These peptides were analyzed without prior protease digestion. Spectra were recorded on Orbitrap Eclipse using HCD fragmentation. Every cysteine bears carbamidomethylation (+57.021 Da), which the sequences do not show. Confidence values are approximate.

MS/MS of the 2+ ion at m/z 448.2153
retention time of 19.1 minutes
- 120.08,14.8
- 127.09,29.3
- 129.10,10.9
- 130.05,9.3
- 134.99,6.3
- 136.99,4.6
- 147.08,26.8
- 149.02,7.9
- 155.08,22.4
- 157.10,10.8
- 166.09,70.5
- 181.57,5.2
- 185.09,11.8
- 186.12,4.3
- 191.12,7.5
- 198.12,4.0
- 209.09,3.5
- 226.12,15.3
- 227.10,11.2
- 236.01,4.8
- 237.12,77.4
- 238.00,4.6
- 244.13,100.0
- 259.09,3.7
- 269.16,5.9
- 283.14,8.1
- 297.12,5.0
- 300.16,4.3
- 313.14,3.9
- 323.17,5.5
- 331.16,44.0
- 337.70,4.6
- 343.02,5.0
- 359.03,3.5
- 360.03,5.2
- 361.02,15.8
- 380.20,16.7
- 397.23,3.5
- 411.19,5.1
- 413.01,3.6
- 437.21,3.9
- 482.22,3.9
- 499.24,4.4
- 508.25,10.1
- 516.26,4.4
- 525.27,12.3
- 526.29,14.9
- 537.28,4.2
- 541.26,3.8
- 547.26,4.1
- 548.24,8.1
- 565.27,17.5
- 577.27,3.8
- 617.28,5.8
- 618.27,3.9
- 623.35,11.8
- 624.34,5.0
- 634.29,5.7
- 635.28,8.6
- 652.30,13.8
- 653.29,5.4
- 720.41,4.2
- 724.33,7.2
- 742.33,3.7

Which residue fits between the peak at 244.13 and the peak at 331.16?
With a residue mass of 87.03, serine (S) matches the gap of 87.03.

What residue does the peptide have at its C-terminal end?
Glutamine, Q.

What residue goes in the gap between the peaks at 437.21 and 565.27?
The spacing of 128.06 matches glutamine (Q), whose residue mass is 128.06.

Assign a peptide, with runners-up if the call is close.
GPPQGQSPQ
Est. probability: 0.99

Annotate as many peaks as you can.
147.08 -> y(1), 244.13 -> y(2), 331.16 -> y(3), 155.08 -> b(2), 380.20 -> b(4), 437.21 -> b(5), 565.27 -> b(6), 652.30 -> b(7), 130.05 -> y(1)-NH3, 226.12 -> y(2)-H2O, 227.10 -> y(2)-NH3, 724.33 -> y(7)-NH3, 547.26 -> b(6)-H2O, 548.24 -> b(6)-NH3, 634.29 -> b(7)-H2O, 635.28 -> b(7)-NH3, 127.09 -> a(2), 537.28 -> a(6), 157.10 -> internal SP-CO, 185.09 -> internal SP, 283.14 -> internal PQG, 323.17 -> internal PPQ, 508.25 -> internal PPQGQ

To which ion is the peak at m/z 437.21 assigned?
That's b(5) at m/z 437.21, in other words the first 5 residues (GPPQG), charge 1+.

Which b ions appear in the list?
b2, b4, b5, b6 and b7.